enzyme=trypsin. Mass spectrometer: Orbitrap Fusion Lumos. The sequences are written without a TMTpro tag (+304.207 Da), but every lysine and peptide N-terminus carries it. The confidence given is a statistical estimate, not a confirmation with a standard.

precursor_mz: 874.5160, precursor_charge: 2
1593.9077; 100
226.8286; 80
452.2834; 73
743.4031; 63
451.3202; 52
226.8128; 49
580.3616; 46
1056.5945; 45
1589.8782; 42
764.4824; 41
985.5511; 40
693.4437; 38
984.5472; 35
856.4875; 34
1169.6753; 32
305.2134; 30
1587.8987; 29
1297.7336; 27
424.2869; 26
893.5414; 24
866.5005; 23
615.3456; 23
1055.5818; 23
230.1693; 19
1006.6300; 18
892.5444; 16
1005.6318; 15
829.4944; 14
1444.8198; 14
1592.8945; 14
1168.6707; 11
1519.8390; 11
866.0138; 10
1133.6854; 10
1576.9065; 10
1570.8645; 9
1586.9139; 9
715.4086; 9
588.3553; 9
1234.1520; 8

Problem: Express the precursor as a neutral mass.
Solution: It comes to 1747.017 Da, via (m/z − 1.00728) × 2.

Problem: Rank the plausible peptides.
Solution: FYQLQAIEK (high)

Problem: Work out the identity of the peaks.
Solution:
305.2134 cleaved tag
424.2869 a1
451.3202 y1
452.2834 b1
580.3616 y2
615.3456 b2
693.4437 y3
715.4086 a3
743.4031 b3
764.4824 y4
856.4875 b4
892.5444 y5
984.5472 b5
985.5511 b5 iso1
1005.6318 y6
1006.6300 y6 iso1
1055.5818 b6
1133.6854 y7
1168.6707 b7